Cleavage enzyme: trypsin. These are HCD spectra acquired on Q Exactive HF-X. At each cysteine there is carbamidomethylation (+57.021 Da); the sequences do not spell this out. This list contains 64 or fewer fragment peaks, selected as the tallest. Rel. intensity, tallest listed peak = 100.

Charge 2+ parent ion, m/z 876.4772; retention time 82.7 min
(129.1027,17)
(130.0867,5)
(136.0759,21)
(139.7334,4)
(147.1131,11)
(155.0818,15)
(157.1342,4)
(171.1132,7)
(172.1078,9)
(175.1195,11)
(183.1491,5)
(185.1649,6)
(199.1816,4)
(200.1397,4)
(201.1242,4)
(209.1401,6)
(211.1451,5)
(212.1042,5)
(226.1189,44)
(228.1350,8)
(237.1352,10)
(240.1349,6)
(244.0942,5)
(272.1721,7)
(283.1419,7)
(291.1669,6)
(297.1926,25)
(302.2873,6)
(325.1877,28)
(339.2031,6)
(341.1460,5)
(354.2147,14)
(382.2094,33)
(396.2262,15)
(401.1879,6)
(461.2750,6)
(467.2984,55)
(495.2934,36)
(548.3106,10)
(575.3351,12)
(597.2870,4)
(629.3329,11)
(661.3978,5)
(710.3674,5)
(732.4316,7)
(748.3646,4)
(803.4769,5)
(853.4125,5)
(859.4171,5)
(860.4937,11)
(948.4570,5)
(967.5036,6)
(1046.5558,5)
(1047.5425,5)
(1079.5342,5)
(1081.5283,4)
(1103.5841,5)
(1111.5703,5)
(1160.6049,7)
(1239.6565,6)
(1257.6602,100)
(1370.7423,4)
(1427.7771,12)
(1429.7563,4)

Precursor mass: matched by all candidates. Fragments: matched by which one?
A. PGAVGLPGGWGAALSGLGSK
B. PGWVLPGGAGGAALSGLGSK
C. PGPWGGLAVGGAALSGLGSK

PGAVGLPGGWGAALSGLGSK, candidate A. Matched b and y ions: 19 for A, 9 for B and 9 for C.

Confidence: 0.99
Annotation: 1257.6602 y14, 467.2984 a6, 226.1189 b3, 495.2934 b6, 382.2094 b5, 325.1877 b4, 297.1926 a4, 129.1027 y1-H2O, 155.0818 b2, 354.2147 a5, 1427.7771 y16, 147.1131 y1, 629.3329 y14^2, 860.4937 y10, 548.3106 y6, 228.1350 internal-GAV, 1160.6049 y13, 171.1132 internal-AV, 732.4316 y8, 291.1669 y3, 1239.6565 y14-H2O, 461.2750 y5, 183.1491 internal-LP-CO, 661.3978 y7, 211.1451 internal-LP, 212.1042 internal-PGG, 1103.5841 y12, 1046.5558 y11, 130.0867 y1-NH3, 1370.7423 y15, 201.1242 internal-LS